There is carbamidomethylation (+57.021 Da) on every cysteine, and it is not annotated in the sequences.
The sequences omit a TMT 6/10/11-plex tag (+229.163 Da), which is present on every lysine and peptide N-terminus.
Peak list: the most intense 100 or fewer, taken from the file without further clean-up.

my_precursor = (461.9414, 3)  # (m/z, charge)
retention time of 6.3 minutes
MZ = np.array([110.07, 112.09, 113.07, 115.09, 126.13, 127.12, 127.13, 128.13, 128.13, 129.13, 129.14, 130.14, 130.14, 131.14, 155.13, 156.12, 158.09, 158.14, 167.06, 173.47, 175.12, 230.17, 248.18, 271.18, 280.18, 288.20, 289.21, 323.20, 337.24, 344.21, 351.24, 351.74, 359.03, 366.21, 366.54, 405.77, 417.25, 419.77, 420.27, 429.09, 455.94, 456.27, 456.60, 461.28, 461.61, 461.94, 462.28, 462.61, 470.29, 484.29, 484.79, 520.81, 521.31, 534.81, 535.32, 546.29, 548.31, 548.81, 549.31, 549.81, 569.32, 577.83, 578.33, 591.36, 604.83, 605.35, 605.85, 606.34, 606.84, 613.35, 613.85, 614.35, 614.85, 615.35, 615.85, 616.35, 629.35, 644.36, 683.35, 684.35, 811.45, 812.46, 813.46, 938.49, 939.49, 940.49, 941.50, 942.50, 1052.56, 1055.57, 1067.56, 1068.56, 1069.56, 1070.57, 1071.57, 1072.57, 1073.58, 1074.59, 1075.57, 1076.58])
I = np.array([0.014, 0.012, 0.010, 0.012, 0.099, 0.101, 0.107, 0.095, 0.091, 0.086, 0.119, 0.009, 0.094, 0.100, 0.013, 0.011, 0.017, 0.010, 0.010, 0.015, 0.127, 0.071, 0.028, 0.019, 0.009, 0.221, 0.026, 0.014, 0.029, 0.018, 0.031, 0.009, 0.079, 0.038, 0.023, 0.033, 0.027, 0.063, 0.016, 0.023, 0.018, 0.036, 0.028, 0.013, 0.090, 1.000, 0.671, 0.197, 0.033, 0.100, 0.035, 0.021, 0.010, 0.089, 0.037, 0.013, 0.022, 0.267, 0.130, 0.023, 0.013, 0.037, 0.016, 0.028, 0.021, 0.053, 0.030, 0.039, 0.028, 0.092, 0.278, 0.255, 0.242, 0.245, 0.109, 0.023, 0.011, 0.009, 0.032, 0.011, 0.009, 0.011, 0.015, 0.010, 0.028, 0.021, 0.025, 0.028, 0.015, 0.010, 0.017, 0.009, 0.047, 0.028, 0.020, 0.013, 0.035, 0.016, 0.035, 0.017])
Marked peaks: 110.07 immonium H, 112.09 immonium R-NH3, 126.13 reporter ion, 127.12 reporter ion, 127.13 reporter ion, 128.13 reporter ion, 128.13 reporter ion, 129.13 reporter ion, 129.14 reporter ion, 130.14 reporter ion, 130.14 reporter ion, 131.14 reporter ion, 158.09 y1-NH3, 175.12 y1, 230.17 intact tag, 271.18 y2-NH3, 288.20 y2, 289.21 y2 isotope, 344.21 b1, 351.24 b2^2, 351.74 b2^2 isotope, 417.25 y3, 419.77 b3^2, 420.27 b3^2 isotope, 455.94 precursor-H2O^3, 456.27 precursor-NH3^3, 456.60 precursor-NH3^3 isotope, 461.94 precursor^3, 462.28 precursor^3 isotope, 462.61 precursor^3 2nd isotope, 484.29 b4^2, 484.79 b4^2 isotope, 520.81 y6^2, 521.31 y6^2 isotope, 546.29 y4, 548.81 b5^2, 549.31 b5^2 isotope, 549.81 b5^2 2nd isotope, 605.35 b6^2, 605.85 b6^2 isotope, 683.35 y5, 684.35 y5 isotope
Best hit: NKHEELR
Assignment confidence: 0.99
Modifications: only the fixed ones | Molecular formula: C54[13C]8H104N16[15N]2O17 | Monoisotopic mass: 1382.8036 Da | Error: -0.9 ppm | Matched intensity: 63% | Cleavages seen: 6 of 6 | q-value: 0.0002 | Protein match: Nuclease-like protein (CTHT_0061690, G0SFD8) | Protein positions: 550-556 | Taxon: Chaetomium thermophilum | Neutral mass: 1382.802 Da | Stretches of unproven order: none

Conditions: Species sampled: Thermochaetoides thermophila. Experimental condition: strain: CGMCC 3.17990; material: mycelium; medium: CCM medium; time: 3 days growth; temperature: 30, 50 and 55 °C mixed in one TMT set; fraction: 15. The sample was digested using trypsin. The measurements used Q Exactive Plus as the mass spectrometer and HCD for fragmentation.